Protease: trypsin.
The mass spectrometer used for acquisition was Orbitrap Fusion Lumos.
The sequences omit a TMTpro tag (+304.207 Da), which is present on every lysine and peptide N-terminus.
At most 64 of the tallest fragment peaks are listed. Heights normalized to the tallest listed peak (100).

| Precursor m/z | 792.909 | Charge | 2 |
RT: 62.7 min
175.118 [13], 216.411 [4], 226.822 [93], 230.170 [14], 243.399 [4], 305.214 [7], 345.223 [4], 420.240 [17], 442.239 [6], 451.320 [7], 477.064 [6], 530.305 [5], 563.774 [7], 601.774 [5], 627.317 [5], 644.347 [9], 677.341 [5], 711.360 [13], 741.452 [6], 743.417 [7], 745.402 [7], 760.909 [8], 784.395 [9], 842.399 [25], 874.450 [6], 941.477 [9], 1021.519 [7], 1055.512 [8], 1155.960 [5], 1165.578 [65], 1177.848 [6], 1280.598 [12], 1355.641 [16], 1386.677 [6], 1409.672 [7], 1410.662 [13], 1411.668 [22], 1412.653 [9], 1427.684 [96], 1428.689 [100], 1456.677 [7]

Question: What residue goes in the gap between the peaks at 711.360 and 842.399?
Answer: The distance between the peaks is 131.039, which fits the residue mass of methionine (M), 131.040.

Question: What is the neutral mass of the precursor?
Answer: Subtract 1.00728 from the m/z and multiply the result by 2: 1583.803 Da.

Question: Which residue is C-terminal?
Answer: Residue: arginine (R).

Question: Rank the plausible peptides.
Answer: DGSFMVNANGLR
ID confidence: 0.99

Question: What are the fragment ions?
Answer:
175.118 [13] y1, 216.411 [4] ?, 226.822 [93] ?, 230.170 [14] ?, 243.399 [4] ?, 305.214 [7] tag ion, 345.223 [4] y3, 420.240 [17] b1, 442.239 [6] y4-NH3, 451.320 [7] ?, 477.064 [6] ?, 530.305 [5] y5, 563.774 [7] ?, 601.774 [5] ?, 627.317 [5] y6-NH3, 644.347 [9] y6, 677.341 [5] ?, 711.360 [13] b4, 741.452 [6] ?, 743.417 [7] y7, 745.402 [7] ?, 760.909 [8] ?, 784.395 [9] parent-NH3^2, 842.399 [25] b5, 874.450 [6] y8, 941.477 [9] b6, 1021.519 [7] y9, 1055.512 [8] b7, 1155.960 [5] ?, 1165.578 [65] y11, 1177.848 [6] ?, 1280.598 [12] b10-NH3, 1355.641 [16] ?, 1386.677 [6] ?, 1409.672 [7] ?, 1410.662 [13] ?, 1411.668 [22] ?, 1412.653 [9] ?, 1427.684 [96] ?, 1428.689 [100] ?, 1456.677 [7] ?